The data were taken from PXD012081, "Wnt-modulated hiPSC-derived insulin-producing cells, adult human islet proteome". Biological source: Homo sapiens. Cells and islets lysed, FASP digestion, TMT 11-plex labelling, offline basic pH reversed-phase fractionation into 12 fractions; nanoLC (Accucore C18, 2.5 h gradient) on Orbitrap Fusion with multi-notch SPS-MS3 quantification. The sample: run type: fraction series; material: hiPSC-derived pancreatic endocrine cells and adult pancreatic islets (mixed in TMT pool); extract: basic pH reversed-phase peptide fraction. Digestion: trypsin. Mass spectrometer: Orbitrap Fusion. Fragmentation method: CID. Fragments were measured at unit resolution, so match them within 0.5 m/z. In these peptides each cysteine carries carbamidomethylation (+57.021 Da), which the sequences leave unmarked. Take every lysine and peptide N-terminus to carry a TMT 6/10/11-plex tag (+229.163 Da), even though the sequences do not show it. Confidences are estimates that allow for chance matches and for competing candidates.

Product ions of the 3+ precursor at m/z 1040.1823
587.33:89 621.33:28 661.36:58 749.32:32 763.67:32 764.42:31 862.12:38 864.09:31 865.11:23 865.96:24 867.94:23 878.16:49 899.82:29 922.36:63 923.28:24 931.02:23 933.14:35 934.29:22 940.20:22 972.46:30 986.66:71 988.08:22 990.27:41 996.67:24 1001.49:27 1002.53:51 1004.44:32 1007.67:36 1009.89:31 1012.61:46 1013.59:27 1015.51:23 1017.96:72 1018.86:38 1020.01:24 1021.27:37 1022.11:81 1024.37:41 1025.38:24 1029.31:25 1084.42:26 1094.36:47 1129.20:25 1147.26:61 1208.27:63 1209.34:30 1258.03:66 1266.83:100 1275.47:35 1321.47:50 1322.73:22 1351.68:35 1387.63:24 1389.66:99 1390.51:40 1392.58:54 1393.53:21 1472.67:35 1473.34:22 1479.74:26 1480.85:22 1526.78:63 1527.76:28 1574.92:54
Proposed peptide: DYIQESENIASLHNQITACDAVLER (99%)
Formula: C129[13C]4H213N36[15N]O47S
Monoisotopic mass: 3117.5240 Da
Explained intensity: 56%
Bond coverage: 18 of 24
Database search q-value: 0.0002
Protein: Vacuolar protein sorting-associated protein 52 homolog (VPS52, Q8N1B4)
Protein positions: 101-125
Protein's organism: Homo sapiens
Residues the ladder does not order: Y2-I3, S6-E7, I16-T17, C19-D20, A21-V22, L23-E24
Peak identities: y5 587.33, b3 621.33, b4 749.32, y13 2+ 763.67, y7 862.12, y15 2+ 864.09, b5 878.16, y16 2+ 899.82, b14 2+ 922.36, y8 933.14, y8 M+1 934.29, b15 2+ 986.66, b17-H2O 2+ 1084.42, b7 1094.36, b18 2+ 1129.20, y10 1147.26, b8 1208.27, b8 M+1 1209.34, b20 2+ 1266.83, y11 1275.47, b9 1321.47, b22 2+ 1351.68, y24 2+ 1387.63, y12 1389.66, y12 M+1 1390.51, b10 1392.58, b10 M+1 1393.53, b24 2+ 1472.67, b11 1479.74, b11 M+1 1480.85, y13 1526.78, y13 M+1 1527.76